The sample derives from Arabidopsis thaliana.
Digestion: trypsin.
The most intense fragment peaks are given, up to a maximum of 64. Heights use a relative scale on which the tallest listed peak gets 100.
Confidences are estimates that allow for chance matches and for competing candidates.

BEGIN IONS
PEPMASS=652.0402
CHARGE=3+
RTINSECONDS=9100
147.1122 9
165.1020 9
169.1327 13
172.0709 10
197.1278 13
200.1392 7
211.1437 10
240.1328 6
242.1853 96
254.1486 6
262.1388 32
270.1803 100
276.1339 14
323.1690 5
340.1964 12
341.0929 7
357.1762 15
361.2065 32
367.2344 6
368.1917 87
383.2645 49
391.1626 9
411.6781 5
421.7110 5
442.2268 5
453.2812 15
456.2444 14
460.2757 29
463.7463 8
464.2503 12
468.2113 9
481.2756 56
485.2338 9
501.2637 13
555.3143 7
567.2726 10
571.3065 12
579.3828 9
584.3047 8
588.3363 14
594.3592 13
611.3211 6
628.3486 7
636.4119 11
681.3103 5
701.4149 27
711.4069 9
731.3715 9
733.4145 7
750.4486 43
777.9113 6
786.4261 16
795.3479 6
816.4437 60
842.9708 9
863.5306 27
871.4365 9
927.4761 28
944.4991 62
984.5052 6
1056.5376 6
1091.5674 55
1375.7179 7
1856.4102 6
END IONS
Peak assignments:
147.1122: y1 +K
262.1388: y2 +D
361.2065: y3 +V
460.2757: y4 +V
588.3363: y5 +Q
701.4149: y6 +L
816.4437: y7 +D
944.4991: y8 +Q
1091.5674: y9 +F
1375.7179: y12 +GNI
786.4261: y14^2 +PV
842.9708: y15^2 +I
270.1803: b2 +[Carbamidomethyl]-LV
383.2645: b3 +I
579.3828: b5 +PV
636.4119: b6 +G
750.4486: b7 +N
863.5306: b8 +I
571.3065: y5-NH3
927.4761: y8-NH3
463.7463: y8-H2O^2
777.9113: y14-NH3^2
733.4145: b7-NH3
242.1853: a2
169.1327: int PV-CO
172.0709: int GN
197.1278: int PV
211.1437: int IP
254.1486: int PVG
276.1339: int FQ
357.1762: int QDL
367.2344: int IPVG
368.1917: int PVGN
391.1626: int FQD
442.2268: int QVVD
456.2444: int DLQV
481.2756: int PVGNI
485.2338: int QDLQ
ID: [Carbamidomethyl]-LVIPVGNIFQDLQVVDK, 0.65
Measured neutral mass: 1953.099 Da